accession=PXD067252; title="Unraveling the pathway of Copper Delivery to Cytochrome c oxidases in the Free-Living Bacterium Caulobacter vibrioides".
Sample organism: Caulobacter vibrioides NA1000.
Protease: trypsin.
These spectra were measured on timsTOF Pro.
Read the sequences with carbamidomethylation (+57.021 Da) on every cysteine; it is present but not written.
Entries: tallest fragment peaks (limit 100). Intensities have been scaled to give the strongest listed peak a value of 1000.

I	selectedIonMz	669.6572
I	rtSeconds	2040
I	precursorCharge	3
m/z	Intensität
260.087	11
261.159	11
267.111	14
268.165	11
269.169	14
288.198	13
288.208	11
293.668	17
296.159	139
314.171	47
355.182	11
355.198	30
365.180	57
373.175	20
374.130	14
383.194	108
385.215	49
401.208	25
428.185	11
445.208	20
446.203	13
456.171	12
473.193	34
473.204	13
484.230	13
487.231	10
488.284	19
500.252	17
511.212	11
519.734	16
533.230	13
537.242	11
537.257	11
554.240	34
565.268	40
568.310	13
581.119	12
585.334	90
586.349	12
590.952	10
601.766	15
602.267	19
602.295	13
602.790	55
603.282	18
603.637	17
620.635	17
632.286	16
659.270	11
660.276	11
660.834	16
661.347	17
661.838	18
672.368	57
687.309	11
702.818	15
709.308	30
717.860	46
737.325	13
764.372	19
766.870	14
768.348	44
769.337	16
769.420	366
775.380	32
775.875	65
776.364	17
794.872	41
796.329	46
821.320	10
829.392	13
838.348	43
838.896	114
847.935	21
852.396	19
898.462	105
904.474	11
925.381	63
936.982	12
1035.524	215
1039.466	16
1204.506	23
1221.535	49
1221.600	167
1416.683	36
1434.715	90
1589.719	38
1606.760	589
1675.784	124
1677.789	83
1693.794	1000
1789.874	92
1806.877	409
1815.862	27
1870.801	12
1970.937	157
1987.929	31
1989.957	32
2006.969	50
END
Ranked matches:
  EALSGDNVWHEPSPAEIR: secure
Modified residues: none; Formula: C87H131N25O30; Error: +0.2 ppm; Matched intensity: 73%; Bond coverage: 13 of 17; Stretches of unproven order: E1-A2, A15-R18
Peak identities: 260.087 = internal SGD, 267.111 = internal HE, 296.159 = b3-H2O, 314.171 = b3, 374.130 = internal SGDN, 383.194 = b4-H2O, 385.215 = y7++, 401.208 = b4, 488.284 = y4, 537.257 = internal NVWH, 565.268 = y15+++, 568.310 = y5-NH3, 585.334 = y5, 602.295 = y10-H2O++, 602.790 = y10-NH3++, 660.834 = y11++, 672.368 = y6, 702.818 = b13-H2O++, 717.860 = y12++, 768.348 = b8-H2O, 769.337 = b8-NH3, 769.420 = y7, 775.380 = y13++, 794.872 = y14-H2O++, 838.896 = y15-NH3++, 898.462 = y8, 1035.524 = y9, 1221.600 = y10, 1434.715 = y12, 1589.719 = y14-NH3, 1606.760 = y14, 1675.784 = y15-H2O, 1693.794 = y15, 1806.877 = y16, 2006.969 = prec